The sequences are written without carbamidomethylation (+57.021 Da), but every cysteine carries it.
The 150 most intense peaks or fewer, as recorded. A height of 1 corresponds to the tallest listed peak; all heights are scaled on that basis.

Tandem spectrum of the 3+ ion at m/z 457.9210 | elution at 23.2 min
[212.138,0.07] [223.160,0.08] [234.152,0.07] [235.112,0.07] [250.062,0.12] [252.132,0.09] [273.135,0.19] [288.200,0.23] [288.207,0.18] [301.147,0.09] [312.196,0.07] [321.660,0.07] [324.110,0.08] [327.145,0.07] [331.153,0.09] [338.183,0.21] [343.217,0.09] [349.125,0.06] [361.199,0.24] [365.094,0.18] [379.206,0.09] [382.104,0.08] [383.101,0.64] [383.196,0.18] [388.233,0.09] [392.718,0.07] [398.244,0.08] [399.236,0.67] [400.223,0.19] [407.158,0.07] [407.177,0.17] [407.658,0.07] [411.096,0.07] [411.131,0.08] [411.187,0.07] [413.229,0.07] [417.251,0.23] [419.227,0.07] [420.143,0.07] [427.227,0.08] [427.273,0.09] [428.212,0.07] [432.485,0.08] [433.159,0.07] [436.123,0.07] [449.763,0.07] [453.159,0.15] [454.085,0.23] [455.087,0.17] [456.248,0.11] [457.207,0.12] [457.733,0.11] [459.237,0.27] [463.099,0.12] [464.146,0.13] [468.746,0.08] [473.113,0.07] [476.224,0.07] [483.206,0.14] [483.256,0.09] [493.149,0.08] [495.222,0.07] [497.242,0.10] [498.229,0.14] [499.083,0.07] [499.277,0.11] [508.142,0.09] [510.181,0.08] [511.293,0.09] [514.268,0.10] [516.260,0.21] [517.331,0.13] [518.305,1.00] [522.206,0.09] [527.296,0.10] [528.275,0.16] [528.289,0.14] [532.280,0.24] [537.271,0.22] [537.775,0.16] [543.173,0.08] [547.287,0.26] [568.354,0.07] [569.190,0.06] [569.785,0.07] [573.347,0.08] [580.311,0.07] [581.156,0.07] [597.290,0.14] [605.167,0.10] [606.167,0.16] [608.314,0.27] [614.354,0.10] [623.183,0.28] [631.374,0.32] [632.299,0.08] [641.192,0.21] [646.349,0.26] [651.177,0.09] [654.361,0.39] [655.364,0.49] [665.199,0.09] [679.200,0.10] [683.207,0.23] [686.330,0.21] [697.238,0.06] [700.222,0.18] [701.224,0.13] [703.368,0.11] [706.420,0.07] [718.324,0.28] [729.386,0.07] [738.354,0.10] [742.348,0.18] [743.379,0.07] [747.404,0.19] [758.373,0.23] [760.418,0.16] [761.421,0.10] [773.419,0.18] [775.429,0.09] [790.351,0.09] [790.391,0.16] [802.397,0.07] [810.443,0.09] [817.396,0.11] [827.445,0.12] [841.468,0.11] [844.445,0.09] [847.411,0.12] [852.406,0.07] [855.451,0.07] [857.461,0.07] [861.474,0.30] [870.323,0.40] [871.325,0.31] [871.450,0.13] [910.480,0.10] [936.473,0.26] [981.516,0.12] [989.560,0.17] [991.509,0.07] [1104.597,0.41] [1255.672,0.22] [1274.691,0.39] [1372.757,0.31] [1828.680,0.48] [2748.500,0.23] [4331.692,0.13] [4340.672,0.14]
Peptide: PAVDKTENGLLSK 0.90
Calculated mass: 1370.7405 Da
Mass error: +0.5 ppm
Explained intensity: 11%
Bond coverage: 7 of 12
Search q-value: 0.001
Protein match: Dihydropyrimidine dehydrogenase [NADP(+)] (B5AH93)
Neutral mass: 1370.741 Da
Annotated peaks:
| m/z | ion |
|---|---|
| 517.331 | y5 |
| 631.374 | y6 +N |
| 760.418 | y7 +E |
| 861.474 | y8 +T |
| 989.560 | y9 +K |
| 1104.597 | y10 +D |
| 1274.691 | y12 +AV |
| 383.196 | b4 |
| 511.293 | b5 +K |
| 428.212 | b8^2+ +TEN |
| 614.354 | y6-17 |
| 743.379 | y7-17 |
| 844.445 | y8-17 |
| 761.421 | y7 13C |

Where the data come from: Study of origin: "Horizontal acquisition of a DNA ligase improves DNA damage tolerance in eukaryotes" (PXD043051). Origin (species): Adineta vaga. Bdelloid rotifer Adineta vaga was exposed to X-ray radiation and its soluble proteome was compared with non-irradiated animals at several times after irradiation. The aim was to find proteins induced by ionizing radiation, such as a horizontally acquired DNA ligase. Experimental condition: material: whole animal soluble protein extract. Digestion enzyme: trypsin. Measured on timsTOF Pro.